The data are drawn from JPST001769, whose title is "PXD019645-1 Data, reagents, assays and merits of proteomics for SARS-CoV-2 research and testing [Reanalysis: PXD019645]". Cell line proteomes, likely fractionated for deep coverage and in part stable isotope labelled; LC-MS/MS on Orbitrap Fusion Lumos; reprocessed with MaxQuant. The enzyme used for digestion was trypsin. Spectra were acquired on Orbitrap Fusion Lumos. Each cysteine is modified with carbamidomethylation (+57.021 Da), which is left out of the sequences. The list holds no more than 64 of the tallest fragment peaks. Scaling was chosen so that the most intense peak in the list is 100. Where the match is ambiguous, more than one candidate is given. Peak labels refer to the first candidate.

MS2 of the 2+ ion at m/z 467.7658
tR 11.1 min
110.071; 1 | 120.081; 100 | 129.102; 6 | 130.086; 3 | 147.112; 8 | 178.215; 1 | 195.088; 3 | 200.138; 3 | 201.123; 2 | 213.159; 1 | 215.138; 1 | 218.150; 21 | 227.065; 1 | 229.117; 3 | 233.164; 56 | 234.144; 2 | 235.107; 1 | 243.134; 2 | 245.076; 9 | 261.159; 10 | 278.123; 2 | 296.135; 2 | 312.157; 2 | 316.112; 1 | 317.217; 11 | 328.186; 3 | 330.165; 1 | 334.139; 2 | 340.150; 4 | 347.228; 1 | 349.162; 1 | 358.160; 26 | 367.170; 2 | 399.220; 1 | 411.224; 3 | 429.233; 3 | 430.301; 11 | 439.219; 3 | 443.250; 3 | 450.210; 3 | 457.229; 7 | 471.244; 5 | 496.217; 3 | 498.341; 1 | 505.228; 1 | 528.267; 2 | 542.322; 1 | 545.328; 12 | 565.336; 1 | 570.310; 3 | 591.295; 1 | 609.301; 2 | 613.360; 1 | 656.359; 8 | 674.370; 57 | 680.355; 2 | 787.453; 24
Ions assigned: y1 +K = 147.11 | y2 +A = 218.15 | y3 +V = 317.22 | y4 +L = 430.30 | y5 +D = 545.33 | y6 +E = 674.37 | y7 +L = 787.45 | b2 +FL = 261.16 | b4 +ED = 505.23 | y1-18 = 129.10 | y1-17 = 130.09 | y2-18 = 200.14 | y2-17 = 201.12 | y6-18 = 656.36 | a2 = 233.16 | internal LV = 213.16 | internal LE-28 = 215.14 | internal ED-18 = 227.07 | internal DL = 229.12 | internal LE = 243.13 | internal ED = 245.08 | internal DLV = 328.19 | internal LED-18 = 340.15 | internal LED = 358.16 | internal DLVA = 399.22 | internal EDLV = 457.23 | internal LEDL = 471.24 | immonium F = 120.08
Top candidate: FLEDLVAK
How sure: almost certain, 99%
PTMs: none; Molecular formula: C44H71N9O13; Calculated monoisotopic mass: 933.5171 Da; Backbone bonds with an ion: 7 of 7; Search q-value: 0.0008; Stretches of unproven order: none